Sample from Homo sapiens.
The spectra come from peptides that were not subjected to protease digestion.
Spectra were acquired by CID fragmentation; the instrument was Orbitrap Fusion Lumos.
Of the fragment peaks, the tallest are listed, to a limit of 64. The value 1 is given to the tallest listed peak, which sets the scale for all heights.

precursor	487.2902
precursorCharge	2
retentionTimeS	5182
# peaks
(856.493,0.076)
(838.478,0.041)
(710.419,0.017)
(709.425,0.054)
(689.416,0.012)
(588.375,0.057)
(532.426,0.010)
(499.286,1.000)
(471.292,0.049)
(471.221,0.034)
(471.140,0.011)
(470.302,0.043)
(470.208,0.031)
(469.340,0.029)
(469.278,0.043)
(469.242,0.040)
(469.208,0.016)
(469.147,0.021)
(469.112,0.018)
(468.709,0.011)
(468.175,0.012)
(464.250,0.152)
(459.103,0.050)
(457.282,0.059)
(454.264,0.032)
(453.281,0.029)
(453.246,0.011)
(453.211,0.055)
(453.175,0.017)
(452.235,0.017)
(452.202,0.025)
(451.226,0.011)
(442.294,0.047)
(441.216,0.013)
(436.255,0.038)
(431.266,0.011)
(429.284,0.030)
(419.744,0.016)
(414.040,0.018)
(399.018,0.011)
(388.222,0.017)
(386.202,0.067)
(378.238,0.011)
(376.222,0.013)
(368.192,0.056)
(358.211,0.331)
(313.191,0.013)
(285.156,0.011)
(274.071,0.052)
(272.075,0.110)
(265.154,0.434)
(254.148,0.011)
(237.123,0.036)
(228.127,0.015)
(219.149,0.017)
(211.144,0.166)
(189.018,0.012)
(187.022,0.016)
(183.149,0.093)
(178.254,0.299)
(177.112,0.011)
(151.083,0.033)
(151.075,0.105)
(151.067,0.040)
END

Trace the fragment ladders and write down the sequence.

The neutral mass is 972.566 Da for the 2+ precursor at m/z 487.2902.

y-ion series, C-terminus onward, starting at 19.018 (water plus a proton):
y2 265.154: +246.136 = possibly F + V
y3 378.238: +113.084 = L/I
y5 588.375: +210.137 = possibly L/I + P
y6 689.416: +101.041 = T
What is left from the last y ion to MH+: 284.16 = possibly Q + R

b ladder from the N-terminus, baseline proton = 1.007:
b(n) 285.156: +284.149 = possibly Q + R
b(n) 386.202: +101.046 = T
b(n) 499.286: +113.084 = L/I
b(n) 709.425: +210.139 = possibly L/I + P
b(n) 856.493: +147.068 = F
Remaining mass between the last b ion and MH+ - H2O: 99.07 = V

Given the precursor mass, the b ion at 499.286 and the y ion at 378.238 break bonds that are 97.06 apart: P

Partial sequence: [284.149]TLPLFV. Mass does not tell L from I, so L stands for either.

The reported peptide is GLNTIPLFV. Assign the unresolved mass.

GLN weighs 284.148, for the gap of 284.149.
The peptide's calculated mass is 972.564 Da.

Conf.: confident, 99%
What each peak is:
  265.154 y2
  378.238 y3
  588.375 y5
  689.416 y6
  285.156 b3
  386.202 b4
  499.286 b5
  709.425 b7
  856.493 b8
  457.282 y4-H2O
  368.192 b4-H2O
  838.478 b8-H2O
  471.292 a5
  183.149 internal IP-CO
  211.144 internal IP
  358.211 internal PLF